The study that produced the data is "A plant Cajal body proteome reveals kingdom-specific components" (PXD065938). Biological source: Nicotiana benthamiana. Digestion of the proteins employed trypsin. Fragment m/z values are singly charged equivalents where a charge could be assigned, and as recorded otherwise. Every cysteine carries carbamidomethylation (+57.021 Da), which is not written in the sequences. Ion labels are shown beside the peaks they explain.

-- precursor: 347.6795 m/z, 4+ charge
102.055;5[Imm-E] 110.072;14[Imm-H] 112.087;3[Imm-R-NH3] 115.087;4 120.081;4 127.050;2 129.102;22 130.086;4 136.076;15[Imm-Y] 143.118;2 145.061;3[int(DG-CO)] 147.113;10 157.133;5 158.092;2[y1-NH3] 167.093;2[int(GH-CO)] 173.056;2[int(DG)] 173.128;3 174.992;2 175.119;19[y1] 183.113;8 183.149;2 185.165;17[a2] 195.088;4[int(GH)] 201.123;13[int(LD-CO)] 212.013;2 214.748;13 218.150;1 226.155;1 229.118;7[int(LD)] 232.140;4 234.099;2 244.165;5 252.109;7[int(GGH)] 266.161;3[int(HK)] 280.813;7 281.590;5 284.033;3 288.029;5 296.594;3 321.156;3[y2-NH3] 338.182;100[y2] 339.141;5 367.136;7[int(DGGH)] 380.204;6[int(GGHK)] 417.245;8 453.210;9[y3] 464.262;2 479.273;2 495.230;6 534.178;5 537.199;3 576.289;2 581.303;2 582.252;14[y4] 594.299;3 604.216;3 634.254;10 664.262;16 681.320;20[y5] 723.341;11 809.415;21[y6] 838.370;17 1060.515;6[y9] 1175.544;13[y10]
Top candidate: VLDGGHKVEDYR [very high]
Mods: none; Elemental formula: C60H94N18O20; Error: -0.2 ppm; Matched intensity: 59%